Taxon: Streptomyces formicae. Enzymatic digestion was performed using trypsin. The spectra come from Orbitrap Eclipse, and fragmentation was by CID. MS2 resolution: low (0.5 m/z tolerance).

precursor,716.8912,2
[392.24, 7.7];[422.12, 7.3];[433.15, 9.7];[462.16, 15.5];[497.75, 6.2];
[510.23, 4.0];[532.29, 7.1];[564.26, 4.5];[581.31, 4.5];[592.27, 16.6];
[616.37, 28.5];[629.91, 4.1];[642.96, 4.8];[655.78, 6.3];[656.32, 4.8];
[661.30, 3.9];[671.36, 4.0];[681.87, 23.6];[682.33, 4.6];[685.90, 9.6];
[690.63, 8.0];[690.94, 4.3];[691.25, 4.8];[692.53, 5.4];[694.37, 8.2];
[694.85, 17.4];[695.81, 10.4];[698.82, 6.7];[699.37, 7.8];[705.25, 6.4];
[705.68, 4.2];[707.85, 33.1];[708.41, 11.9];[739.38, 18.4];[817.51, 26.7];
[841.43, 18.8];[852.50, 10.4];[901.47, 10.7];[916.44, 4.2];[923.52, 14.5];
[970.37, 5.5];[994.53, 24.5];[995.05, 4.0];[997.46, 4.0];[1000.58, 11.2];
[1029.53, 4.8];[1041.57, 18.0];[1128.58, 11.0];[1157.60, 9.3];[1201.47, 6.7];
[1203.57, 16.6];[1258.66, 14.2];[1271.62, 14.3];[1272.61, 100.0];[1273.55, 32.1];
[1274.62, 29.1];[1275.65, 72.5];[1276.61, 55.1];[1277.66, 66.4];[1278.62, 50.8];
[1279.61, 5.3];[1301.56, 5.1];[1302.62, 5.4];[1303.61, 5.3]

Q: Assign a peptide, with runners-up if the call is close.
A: [TMTpro]-SAEFLAAYTR
Estimated probability: 99%

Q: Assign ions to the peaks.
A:
m/z 392.24: b1
m/z 422.12: y3-17
m/z 510.23: y4
m/z 581.31: y5
m/z 592.27: b3
m/z 694.37: y6
m/z 707.85: p-18^2
m/z 739.38: b4
m/z 841.43: y7
m/z 852.50: b5
m/z 923.52: b6
m/z 994.53: b7
m/z 1041.57: y9
m/z 1157.60: b8
m/z 1258.66: b9